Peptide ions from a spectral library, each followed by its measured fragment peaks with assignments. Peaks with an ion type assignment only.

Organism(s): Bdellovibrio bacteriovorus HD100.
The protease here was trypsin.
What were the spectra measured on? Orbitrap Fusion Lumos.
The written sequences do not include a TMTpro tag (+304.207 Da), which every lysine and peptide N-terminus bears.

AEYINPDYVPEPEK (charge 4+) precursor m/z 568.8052
* 136.0754   28.54 (Y immonium)
* 199.1073   18.74 (internal PE-CO)
* 212.1027   4.90 (internal NP)
* 213.0866   33.50 (internal PD)
* 227.1020   19.12 (internal PE)
* 228.1339   4.23 (internal IN)
* 279.0972   2.14 (internal DY)
* 305.2136   7.09 (whole tag)
* 327.1288   6.49 (internal NPD)
* 330.2058   6.19 (y(3)-H2O^2+)
* 339.2105   69.43 (y(3)^2+)
* 376.1493   36.67 (internal PDY)
* 376.2509   13.02 (b(1))
* 443.2523   5.61 (y(5)-H2O^2+)
* 451.3190   68.46 (y(1))
* 475.2173   9.28 (internal PDYV)
* 477.2974   4.28 (a(2))
* 490.1929   7.08 (internal NPDY)
* 505.2930   61.13 (b(2))
* 562.3495   7.91 (y(2)-H2O)
* 580.3619   36.60 (y(2))
* 640.3606   15.76 (a(3))
* 668.3559   100.00 (b(3))
* 677.4134   70.07 (y(3))
* 753.4460   6.22 (a(4))
* 781.4395   40.06 (b(4))
* 788.4463   8.03 (y(4)-H2O)
* 867.4865   8.70 (a(5))
* 885.4987   2.89 (y(5)-H2O)
* 895.4819   40.21 (b(5))
* 903.5081   24.48 (y(5))
* 1090.5377   2.46 (b(7)-NH3)
* 1107.5615   11.48 (b(7))
* 1270.6333   2.42 (b(8))
Chance of being right: 99%

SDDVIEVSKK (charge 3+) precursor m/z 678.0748
* 305.2147   32.65 (whole tag)
* 392.2468   14.28 (b(1))
* 442.3140   8.55 (y(2)^2+)
* 451.3199   65.01 (y(1))
* 485.8296   26.65 (y(3)^2+)
* 507.2733   30.91 (b(2))
* 535.3646   22.65 (y(4)^2+)
* 599.8858   20.25 (y(5)^2+)
* 622.3000   100.00 (b(3))
* 656.4244   14.89 (y(6)^2+)
* 693.3755   7.85 (a(4))
* 705.9611   29.26 (y(7)^2+)
* 721.3689   69.97 (b(4))
* 763.4741   19.13 (y(8)^2+)
* 782.4489   8.40 (b(9)-H2O^2+)
* 791.4553   17.23 (b(9)^2+)
* 820.9925   9.16 (y(9)^2+)
* 834.4525   45.04 (b(5))
* 883.6226   13.02 (y(2))
* 963.4949   63.38 (b(6))
* 970.6559   46.61 (y(3))
* 1062.5658   39.00 (b(7))
* 1069.7255   17.90 (y(4))
* 1149.5973   9.95 (b(8))
* 1198.7622   31.54 (y(5))
* 1311.8477   13.62 (y(6))
Chance of being right: 99%

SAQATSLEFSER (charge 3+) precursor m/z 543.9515
* 175.1188   44.15 (y(1))
* 215.1388   7.33 (internal LE-CO)
* 217.0822   6.45 (internal SE)
* 243.1336   6.41 (internal LE)
* 261.1237   5.64 (y(4)-NH3^2+)
* 305.2145   25.77 (whole tag)
* 364.2516   22.75 (a(1))
* 391.1937   14.59 (y(3))
* 392.2455   32.79 (b(1))
* 445.2737   11.38 (b(2)-H2O)
* 463.2834   74.84 (b(2))
* 538.2614   59.21 (y(4))
* 563.3427   46.42 (a(3))
* 591.3419   100.00 (b(3))
* 649.2936   8.50 (y(5)-H2O)
* 662.3789   29.93 (b(4))
* 667.3052   74.46 (y(5))
* 745.4180   7.00 (b(5)-H2O)
* 763.4287   5.74 (b(5))
* 780.3878   32.04 (y(6))
* 832.4476   14.02 (b(6)-H2O)
* 867.4207   41.00 (y(7))
* 968.4678   16.48 (y(8))
* 1039.5067   9.80 (y(9))
Chance of being right: 99%